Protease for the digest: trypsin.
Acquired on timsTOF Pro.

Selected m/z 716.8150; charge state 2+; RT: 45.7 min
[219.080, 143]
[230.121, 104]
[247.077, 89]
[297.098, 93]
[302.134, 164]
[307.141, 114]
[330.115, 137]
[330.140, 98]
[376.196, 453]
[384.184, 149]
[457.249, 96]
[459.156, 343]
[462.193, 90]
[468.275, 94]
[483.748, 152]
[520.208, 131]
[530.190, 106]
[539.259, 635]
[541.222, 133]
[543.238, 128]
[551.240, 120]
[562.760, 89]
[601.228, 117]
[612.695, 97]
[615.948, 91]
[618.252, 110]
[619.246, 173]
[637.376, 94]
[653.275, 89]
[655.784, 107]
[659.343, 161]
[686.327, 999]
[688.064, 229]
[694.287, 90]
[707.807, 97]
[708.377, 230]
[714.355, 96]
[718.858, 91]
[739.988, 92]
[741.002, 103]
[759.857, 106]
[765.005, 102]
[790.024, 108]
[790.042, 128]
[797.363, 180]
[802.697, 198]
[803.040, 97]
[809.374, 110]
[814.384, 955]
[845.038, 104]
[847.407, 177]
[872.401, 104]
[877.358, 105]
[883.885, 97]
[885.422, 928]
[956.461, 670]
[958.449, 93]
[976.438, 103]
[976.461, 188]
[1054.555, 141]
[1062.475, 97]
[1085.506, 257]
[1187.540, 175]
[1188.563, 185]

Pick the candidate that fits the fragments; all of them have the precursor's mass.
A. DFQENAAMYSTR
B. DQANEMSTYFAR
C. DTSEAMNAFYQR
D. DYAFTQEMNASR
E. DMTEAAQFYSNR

Select E (DMTEAAQFYSNR). The number of matched b and y ions is 1 for A, 0 for B, 0 for C, 0 for D and 9 for E.

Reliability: confident, 99%
Explained peaks: 376.196 (y3); 539.259 (y4); 686.327 (y5); 814.384 (y6); 885.422 (y7); 956.461 (y8); 1085.506 (y9); 247.077 (b2); 619.246 (b6); 797.363 (y6-NH3); 330.115 (b3-H2O); 459.156 (b4-H2O); 530.190 (b5-H2O); 601.228 (b6-H2O); 219.080 (a2); 707.807 (precursor-H2O++); 302.134 (int(TEA))